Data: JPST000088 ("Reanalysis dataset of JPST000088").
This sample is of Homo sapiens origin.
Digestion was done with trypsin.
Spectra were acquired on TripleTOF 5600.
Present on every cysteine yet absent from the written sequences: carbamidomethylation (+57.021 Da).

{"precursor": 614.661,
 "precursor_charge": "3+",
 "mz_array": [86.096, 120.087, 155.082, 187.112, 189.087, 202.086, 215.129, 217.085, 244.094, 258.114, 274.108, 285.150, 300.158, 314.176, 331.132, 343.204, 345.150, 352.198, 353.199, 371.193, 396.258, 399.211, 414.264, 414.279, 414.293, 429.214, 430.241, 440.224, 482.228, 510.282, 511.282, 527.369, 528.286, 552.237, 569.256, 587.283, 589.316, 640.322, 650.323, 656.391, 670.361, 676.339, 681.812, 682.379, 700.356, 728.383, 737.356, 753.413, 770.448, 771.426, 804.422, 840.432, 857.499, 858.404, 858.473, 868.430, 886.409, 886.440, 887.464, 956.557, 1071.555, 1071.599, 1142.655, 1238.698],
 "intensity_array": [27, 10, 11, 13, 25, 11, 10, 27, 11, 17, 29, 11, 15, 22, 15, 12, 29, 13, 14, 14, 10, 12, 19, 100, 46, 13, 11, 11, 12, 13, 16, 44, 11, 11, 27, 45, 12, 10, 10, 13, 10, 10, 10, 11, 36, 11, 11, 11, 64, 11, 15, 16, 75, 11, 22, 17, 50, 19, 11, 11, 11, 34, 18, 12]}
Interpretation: SEGALELADVSNELPGLK (90%)
Formula: C79H132N20O30; Calculated monoisotopic mass: 1840.9418 Da; Bond coverage: 10 of 17; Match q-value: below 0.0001; Source protein: RNA cytosine C(5)-methyltransferase NSUN2 (NSUN2, Q08J23); Location: 339-356; Order not shown by the fragments: S1-E2, A4-E6, V10-S11, P15-K18
Explained peaks: 86.096 -> imm L/I | 189.087 -> a2 | 217.085 -> b2 | 274.108 -> b3 | 300.158 -> LAD internal | 314.176 -> ALE internal | 371.193 -> EGAL internal | 414.264 -> y4 | 440.224 -> b5-H2O | 527.369 -> y5 | 569.256 -> b6-H2O | 587.283 -> b6 | 656.391 -> y6 | 700.356 -> b7 | 753.413 -> y7-NH3 | 770.448 -> y7 | 804.422 -> y16-H2O(2+) | 840.432 -> y8-NH3 | 886.409 -> b9 | 956.557 -> y9 | 1071.555 -> y10